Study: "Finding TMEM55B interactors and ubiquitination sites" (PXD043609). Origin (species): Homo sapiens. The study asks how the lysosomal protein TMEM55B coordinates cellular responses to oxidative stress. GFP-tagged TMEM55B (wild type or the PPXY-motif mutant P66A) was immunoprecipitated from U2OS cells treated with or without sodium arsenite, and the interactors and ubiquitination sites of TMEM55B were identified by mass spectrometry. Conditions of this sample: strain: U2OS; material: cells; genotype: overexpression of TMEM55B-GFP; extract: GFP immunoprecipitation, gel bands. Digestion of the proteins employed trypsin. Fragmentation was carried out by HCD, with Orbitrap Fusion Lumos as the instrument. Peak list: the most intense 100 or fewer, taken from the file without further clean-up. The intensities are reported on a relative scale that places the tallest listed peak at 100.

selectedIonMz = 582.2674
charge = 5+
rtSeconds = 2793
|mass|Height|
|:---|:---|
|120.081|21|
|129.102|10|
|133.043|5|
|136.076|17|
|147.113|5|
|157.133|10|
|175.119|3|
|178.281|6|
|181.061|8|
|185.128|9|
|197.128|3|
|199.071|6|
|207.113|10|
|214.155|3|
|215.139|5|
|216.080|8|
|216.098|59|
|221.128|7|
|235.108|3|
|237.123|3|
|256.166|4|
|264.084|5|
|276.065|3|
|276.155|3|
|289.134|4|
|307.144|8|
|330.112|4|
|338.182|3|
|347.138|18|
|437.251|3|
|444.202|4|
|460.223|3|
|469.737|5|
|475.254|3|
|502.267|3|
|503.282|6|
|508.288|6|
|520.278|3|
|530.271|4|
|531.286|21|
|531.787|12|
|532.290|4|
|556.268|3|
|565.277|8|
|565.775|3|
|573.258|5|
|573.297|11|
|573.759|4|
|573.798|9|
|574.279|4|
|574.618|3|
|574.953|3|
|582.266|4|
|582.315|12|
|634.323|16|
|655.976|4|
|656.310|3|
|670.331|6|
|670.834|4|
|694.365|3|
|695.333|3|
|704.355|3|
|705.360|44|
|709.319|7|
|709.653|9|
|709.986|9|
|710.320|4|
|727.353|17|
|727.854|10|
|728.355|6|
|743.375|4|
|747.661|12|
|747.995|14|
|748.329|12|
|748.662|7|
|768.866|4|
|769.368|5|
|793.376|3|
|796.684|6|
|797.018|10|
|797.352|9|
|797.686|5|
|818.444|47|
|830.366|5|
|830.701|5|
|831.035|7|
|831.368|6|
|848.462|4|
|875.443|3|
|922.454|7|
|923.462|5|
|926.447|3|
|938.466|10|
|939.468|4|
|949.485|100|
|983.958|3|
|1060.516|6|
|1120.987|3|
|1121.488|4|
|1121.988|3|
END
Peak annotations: 120.08 [Imm-F], 129.10 [y1-H2O], 133.04 [Imm-C(cam)], 136.08 [Imm-Y], 147.11 [y1], 157.13 [a2], 185.13 [b2], 256.17 [b3], 289.13 [y2-H2O], 307.14 [y2], 444.20 [y3], 469.74 [y7^2], 502.27 [b5-H2O], 520.28 [b5], 582.27 [precursor^5], 655.98 [y15^3], 656.31 [y15^3 13C], 695.33 [y10^2], 704.36 [y5], 709.32 [y16^3], 709.65 [y16^3 13C], 709.99 [y16^3 13C2], 710.32 [y16^3 13C3], 747.66 [y17^3], 748.00 [y17^3 13C], 748.33 [y17^3 13C2], 748.66 [y17^3 13C3], 768.87 [y11^2], 769.37 [y11^2 13C], 796.68 [y18^3], 797.02 [y18^3 13C], 797.35 [y18^3 13C2], 797.69 [y18^3 13C3], 830.37 [y19^3], 830.70 [y19^3 13C], 831.04 [y19^3 13C2], 831.37 [y19^3 13C3], 938.47 [y7], 939.47 [y7 13C], 1120.99 [y17^2], 1121.49 [y17^2 13C], 1121.99 [y17^2 13C2]
Suggested sequence: LAAYTFDC(cam)DEGKFYC(cam)KPHFIHC(cam)K
Match confidence: very strong
Close rivals: none
Theoretical neutral mass: 2906.2979 Da; Backbone bonds with an ion: 14 of 22; Organism: Homo sapiens